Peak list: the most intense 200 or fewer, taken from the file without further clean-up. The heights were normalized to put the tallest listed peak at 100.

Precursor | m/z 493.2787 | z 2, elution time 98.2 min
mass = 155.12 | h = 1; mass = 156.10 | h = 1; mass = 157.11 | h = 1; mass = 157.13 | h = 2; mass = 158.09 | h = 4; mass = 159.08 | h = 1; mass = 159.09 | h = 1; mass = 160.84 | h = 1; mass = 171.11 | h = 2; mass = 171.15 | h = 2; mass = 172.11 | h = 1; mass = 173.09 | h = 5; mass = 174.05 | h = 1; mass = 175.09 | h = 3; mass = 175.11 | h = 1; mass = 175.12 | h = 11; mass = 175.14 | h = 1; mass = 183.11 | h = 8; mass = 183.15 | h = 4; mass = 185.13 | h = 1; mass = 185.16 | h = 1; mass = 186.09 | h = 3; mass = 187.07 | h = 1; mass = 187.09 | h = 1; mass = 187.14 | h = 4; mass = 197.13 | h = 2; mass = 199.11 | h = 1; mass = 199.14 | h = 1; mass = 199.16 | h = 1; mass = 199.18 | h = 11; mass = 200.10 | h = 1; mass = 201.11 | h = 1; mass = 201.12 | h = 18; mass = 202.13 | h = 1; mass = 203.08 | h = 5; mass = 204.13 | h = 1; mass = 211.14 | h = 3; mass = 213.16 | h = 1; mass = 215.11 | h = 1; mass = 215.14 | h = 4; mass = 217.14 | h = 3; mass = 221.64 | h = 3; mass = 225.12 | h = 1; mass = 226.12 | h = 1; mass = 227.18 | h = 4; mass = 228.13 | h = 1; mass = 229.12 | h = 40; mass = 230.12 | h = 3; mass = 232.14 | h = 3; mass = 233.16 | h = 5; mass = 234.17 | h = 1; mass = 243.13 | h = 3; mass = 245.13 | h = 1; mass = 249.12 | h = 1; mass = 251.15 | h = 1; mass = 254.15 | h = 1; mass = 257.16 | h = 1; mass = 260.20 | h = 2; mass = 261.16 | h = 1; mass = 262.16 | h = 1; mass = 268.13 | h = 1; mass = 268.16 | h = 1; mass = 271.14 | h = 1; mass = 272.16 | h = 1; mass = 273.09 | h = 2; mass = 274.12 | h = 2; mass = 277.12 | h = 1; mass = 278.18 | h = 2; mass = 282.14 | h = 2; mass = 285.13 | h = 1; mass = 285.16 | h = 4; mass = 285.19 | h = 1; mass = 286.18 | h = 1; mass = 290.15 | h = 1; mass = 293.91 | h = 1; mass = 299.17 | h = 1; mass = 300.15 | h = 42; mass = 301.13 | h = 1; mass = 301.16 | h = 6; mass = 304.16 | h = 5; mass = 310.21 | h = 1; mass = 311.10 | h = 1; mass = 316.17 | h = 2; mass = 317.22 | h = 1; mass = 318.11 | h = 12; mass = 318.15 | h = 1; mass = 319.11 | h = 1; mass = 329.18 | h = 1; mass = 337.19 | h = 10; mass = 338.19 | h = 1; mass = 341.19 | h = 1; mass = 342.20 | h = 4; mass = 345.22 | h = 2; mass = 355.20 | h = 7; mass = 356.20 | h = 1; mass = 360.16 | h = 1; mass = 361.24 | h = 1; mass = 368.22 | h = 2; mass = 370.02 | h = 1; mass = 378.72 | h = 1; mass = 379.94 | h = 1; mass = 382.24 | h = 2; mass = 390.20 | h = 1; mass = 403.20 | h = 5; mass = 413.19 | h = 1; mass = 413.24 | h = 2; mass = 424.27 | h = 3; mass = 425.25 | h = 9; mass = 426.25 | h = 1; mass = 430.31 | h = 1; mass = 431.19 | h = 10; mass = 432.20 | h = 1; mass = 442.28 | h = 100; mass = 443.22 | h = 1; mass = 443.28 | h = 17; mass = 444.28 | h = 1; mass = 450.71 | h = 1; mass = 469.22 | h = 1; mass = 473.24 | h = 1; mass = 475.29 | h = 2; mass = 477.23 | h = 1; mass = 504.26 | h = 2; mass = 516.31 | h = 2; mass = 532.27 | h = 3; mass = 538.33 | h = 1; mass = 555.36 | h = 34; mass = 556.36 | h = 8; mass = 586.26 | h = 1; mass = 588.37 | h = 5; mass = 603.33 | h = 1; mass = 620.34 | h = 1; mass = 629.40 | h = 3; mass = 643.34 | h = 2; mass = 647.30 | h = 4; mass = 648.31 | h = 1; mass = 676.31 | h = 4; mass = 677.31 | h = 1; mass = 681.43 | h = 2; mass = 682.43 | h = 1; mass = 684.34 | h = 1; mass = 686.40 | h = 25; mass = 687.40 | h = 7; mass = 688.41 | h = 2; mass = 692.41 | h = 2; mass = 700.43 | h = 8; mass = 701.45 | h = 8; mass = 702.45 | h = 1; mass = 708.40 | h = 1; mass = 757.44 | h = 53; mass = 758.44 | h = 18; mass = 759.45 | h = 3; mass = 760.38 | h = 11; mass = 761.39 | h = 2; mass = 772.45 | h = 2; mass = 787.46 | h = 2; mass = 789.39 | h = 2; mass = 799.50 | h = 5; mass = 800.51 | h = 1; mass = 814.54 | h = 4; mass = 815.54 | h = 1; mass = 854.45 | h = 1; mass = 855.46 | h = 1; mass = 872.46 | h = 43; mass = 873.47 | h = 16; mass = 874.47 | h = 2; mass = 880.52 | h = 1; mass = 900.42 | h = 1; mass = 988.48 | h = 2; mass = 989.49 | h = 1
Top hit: IDAMIPIGR
Probability: 0.99
Lower-ranked matches: -
PTMs: none | Elemental formula: C43H76N12O12S | Calculated mass: 984.5426 Da | Share of listed intensity explained: 70% | Bonds covered: 8 of 8 | Protein: ATP synthase subunit alpha (atpA, O66907) | Location: 154-162 | Protein's organism: Aquifex aeolicus | Measured neutral mass: 984.543 Da
Ion assignments: 157.11 is y1-H2O, 158.09 is y1-NH3, 159.08 is int DA-CO, 171.11 is int IG, 175.09 is int AM-CO, 175.12 is y1, 183.15 is int IP-CO, 187.07 is int DA, 201.12 is a2, 202.13 is a2 iso1, 203.08 is int AM, 211.14 is int IP, 215.11 is y2-NH3, 217.14 is int MI-CO, 221.64 is y4++, 229.12 is b2, 230.12 is b2 iso1, 232.14 is y2, 245.13 is int MI, 268.16 is int PIG, 272.16 is a3, 278.18 is y5++, 282.14 is b3-H2O, 300.15 is b3, 301.16 is b3 iso1, 316.17 is int AMI, 318.11 is int DAM, 319.11 is int DAM iso1, 345.22 is y3, 403.20 is a4, 413.19 is b4-H2O, 424.27 is y4-H2O, 425.25 is y4-NH3, 426.25 is y4-NH3 iso1, 431.19 is b4, 432.20 is b4 iso1, 442.28 is y4, 443.28 is y4 iso1, 444.28 is y4 iso2, 555.36 is y5, 556.36 is y5 iso1, 686.40 is y6, 687.40 is y6 iso1, 688.41 is y6 iso2, 757.44 is y7, 758.44 is y7 iso1, 759.45 is y7 iso2, 854.45 is y8-H2O, 872.46 is y8, 873.47 is y8 iso1, 874.47 is y8 iso2

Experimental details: Species of origin: Aquifex aeolicus. Conditions of this sample: strain: VF5; material: cells; medium: SME mineral medium with thiosulfate under H2/CO2; time: late exponential phase; extract: total protein extract (5% SDS), S-Trap digestion. For digestion, trypsin was used. Instrument: Q Exactive (fragmentation by HCD).